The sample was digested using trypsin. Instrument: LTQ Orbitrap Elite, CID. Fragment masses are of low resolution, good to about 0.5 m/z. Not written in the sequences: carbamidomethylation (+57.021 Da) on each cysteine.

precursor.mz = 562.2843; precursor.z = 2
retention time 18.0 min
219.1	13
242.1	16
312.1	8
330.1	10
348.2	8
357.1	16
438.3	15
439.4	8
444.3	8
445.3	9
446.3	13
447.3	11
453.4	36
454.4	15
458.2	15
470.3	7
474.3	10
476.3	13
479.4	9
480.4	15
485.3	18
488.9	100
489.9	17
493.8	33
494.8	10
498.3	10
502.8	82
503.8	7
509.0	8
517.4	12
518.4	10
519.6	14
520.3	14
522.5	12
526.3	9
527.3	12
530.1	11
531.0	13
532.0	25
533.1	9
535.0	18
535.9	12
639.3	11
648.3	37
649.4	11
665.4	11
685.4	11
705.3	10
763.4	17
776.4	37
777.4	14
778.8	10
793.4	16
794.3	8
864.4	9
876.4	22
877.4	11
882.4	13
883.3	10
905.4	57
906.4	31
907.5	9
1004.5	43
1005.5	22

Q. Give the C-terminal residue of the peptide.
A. It is threonine (T).

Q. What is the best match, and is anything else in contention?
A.
#1 LKDQYGAEVT, 0.99

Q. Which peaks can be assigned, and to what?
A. {"y2": 219.1, "b2": 242.1, "y3-H2O": 330.1, "y3": 348.2, "b3": 357.1, "b8-H2O^2": 444.3, "b8^2": 453.4, "y5-H2O": 458.2, "y5": 476.3, "b4": 485.3, "b9^2": 502.8, "y6": 639.3, "b5": 648.3, "b5+i": 649.4, "b6": 705.3, "b7": 776.4, "b7+i": 777.4, "y8-H2O": 864.4, "y8": 882.4, "b8": 905.4, "b8+i": 906.4, "b9": 1004.5, "b9+i": 1005.5}

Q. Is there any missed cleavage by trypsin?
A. Missed cleavages: 1; C-terminal to K2.